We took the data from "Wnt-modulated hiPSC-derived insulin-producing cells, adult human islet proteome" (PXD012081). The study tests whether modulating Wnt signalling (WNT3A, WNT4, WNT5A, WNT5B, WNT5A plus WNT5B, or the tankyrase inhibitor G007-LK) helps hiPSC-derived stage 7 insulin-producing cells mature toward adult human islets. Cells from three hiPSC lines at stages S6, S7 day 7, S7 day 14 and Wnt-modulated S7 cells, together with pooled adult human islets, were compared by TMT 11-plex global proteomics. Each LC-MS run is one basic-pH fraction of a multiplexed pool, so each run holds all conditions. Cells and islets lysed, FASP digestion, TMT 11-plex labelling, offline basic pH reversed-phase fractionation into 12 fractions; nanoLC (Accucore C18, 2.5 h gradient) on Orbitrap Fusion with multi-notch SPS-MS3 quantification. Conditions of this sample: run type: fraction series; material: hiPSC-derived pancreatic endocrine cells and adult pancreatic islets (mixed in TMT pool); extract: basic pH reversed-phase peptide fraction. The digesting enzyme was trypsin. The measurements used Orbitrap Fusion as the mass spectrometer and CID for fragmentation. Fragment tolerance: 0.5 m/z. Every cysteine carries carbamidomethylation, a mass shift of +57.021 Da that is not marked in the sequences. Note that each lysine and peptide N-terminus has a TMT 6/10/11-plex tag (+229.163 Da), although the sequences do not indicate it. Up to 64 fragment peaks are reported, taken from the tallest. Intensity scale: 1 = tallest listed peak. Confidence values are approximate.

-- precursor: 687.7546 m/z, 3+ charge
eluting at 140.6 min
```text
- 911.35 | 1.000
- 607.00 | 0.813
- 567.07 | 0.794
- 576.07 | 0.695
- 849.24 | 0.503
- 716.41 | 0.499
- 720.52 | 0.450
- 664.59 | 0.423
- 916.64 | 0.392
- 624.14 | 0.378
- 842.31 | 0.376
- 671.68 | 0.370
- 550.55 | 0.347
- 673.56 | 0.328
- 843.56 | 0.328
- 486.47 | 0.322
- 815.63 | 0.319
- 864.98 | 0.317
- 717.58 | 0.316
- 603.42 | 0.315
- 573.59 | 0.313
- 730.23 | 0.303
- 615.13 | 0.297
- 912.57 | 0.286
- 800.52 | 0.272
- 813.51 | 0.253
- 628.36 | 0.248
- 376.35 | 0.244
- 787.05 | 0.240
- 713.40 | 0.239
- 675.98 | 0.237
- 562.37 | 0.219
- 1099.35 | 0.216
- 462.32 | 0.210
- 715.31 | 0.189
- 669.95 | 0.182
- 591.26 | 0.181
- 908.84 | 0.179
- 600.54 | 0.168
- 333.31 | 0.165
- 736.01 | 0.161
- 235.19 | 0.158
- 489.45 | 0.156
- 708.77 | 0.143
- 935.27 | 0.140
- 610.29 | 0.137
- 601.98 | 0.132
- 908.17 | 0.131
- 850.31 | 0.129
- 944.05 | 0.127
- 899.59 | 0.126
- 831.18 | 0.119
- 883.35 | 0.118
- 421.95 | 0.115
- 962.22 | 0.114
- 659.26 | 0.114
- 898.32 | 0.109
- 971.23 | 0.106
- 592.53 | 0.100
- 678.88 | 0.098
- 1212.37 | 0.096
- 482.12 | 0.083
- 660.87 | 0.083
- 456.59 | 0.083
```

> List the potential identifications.
  VLGESPVPHTVLNLK (0.99)

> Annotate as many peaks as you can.
m/z 376.35: y1
m/z 456.59: b7^2
m/z 489.45: y2
m/z 573.59: b9^2
m/z 576.07: y8^2
m/z 603.42: y3
m/z 610.29: b4-H2O
m/z 615.13: b10-H2O^2
m/z 624.14: b10^2
m/z 628.36: b4
m/z 664.59: b11-H2O^2
m/z 673.56: b11^2
m/z 715.31: b5
m/z 716.41: y4
m/z 730.23: b12^2
m/z 787.05: b13^2
m/z 815.63: y5
m/z 899.59: y6-NH3
m/z 911.35: b7
m/z 916.64: y6